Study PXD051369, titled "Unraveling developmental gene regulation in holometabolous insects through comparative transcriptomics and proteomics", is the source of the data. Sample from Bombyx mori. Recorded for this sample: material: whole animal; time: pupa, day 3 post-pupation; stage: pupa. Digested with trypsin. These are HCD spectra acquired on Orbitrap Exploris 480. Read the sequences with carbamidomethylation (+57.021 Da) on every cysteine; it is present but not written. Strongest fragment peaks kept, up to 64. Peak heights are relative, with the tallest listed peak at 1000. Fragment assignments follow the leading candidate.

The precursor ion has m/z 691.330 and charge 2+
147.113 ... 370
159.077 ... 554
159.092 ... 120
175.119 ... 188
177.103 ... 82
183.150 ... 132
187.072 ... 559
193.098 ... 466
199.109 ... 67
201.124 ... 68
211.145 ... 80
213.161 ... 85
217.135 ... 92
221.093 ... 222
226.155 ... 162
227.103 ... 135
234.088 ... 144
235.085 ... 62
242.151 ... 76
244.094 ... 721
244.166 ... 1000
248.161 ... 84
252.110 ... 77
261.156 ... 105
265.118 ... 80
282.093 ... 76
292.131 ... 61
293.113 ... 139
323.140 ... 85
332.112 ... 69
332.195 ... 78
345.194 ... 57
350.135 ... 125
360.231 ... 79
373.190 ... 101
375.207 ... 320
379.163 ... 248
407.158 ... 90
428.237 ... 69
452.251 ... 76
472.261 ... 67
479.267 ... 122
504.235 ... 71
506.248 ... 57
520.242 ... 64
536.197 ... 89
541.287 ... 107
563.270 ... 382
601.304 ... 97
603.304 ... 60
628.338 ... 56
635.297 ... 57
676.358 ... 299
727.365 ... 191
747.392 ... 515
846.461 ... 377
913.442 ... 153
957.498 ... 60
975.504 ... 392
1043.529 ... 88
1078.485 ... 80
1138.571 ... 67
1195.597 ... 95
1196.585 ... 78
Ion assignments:
- 147.11: y1 +K
- 244.17: y2 +P
- 375.21: y3 +M
- 506.25: y4 +M
- 563.27: y5 +G
- 676.36: y6 +L
- 747.39: y7 +A
- 846.46: y8 +V
- 975.50: y9 +E
- 1138.57: y10 +Y
- 1195.60: y11 +G
- 187.07: b2 +DA
- 244.09: b3 +G
- 407.16: b4 +Y
- 536.20: b5 +E
- 226.16: y2-H2O
- 957.50: y9-H2O
- 159.08: a2
- 379.16: a4
- 193.10: internal GY-CO
- 221.09: internal GY
- 242.15: internal ALG
- 265.12: internal YE-CO
- 292.13: internal AGY
- 293.11: internal YE
- 350.14: internal GYE
- 373.19: internal ALGM
Candidate sequences:
1) DAGYEVALGMMPK: 99%
Matched intensity: 69%
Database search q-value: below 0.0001
From protein: Saccharopine dehydrogenase (NAD(+), L-glutamate-forming) (A0A8R1WK16)
Residues: 204-216
Organism: Bombyx mori
Order not shown by the fragments: D1-A2